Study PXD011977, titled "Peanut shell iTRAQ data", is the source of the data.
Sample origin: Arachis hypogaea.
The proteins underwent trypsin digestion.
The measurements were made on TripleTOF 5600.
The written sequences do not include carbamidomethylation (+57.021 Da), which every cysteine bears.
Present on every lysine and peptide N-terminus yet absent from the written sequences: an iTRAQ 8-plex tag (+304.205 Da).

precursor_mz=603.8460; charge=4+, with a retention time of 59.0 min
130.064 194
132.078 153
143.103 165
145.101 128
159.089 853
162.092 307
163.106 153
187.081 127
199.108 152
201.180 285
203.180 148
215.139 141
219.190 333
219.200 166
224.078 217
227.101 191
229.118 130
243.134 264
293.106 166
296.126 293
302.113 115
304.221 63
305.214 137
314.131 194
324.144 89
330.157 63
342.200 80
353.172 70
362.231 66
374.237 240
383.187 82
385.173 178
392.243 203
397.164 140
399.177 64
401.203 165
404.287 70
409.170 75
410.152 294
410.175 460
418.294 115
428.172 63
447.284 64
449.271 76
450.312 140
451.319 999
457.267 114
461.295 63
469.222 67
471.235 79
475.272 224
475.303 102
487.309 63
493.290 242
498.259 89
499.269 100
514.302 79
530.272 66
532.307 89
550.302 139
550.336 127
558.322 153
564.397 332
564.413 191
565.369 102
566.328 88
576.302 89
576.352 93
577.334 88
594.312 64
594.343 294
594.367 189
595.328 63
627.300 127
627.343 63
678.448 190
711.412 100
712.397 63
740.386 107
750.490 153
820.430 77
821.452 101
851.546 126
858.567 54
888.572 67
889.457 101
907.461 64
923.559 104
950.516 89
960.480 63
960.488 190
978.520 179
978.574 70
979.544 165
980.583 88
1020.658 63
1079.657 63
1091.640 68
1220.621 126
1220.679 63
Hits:
- STTPESAIEIVETWLK, probability 0.99
Modified residues: only the fixed ones
Molecular formula: C95[13C]14H178N24[15N]2O34
Calculated monoisotopic mass: 2411.3409 Da
Share of listed intensity explained: 33%
Bond coverage: 13 of 15
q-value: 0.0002
Observed mass: 2411.355 Da
Order not fixed by the main ion series: P4-E5, I8-E9
Fragment assignments: 451.32 y1 +K, 564.40 y2 +L, 750.49 y3 +W, 851.55 y4 +T, 980.58 y5 +E, 1079.66 y6 +V, 392.24 b1 +S, 493.29 b2 +T, 594.34 b3 +T, 820.43 b5 +PE, 907.46 b6 +S, 978.52 b7 +A, 1220.62 b9 +IE, 889.46 b6-H2O, 960.49 b7-H2O, 950.52 a7, 385.17 internal PESA, 401.20 internal ESAI, 498.26 internal PESAI, 627.30 internal PESAIE, 159.09 immonium W, 305.21 cleaved tag